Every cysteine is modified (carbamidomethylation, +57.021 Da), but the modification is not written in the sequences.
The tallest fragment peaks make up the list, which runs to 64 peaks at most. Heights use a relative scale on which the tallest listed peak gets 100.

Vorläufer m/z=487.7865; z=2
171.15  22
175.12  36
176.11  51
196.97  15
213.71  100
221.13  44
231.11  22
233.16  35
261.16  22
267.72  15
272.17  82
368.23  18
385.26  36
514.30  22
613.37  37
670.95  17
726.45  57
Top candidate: FTLVEPLR
Match probability: 99%
PTMs: none
Calculated monoisotopic mass: 973.5597 Da
Precursor error: -1.3 ppm
Intensity explained: 43%
Taxon: Mycobacterium tuberculosis
Measured neutral mass: 973.558 Da
Peak identities: 175.12 [y1]; 221.13 [a2]; 231.11 [b2-18]; 368.23 [y3-17]; 385.26 [y3]; 514.30 [y4]; 613.37 [y5]; 726.45 [y6]

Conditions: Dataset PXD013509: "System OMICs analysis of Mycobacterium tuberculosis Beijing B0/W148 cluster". Organism of origin: Mycobacterium tuberculosis. Conditions of this sample: material: cells; medium: Middlebrook 7H9 with OADC; extract: whole-cell lysate, in-gel trypsin digest. Proteolytic enzyme: trypsin. Measurements were performed with Q Exactive as the instrument.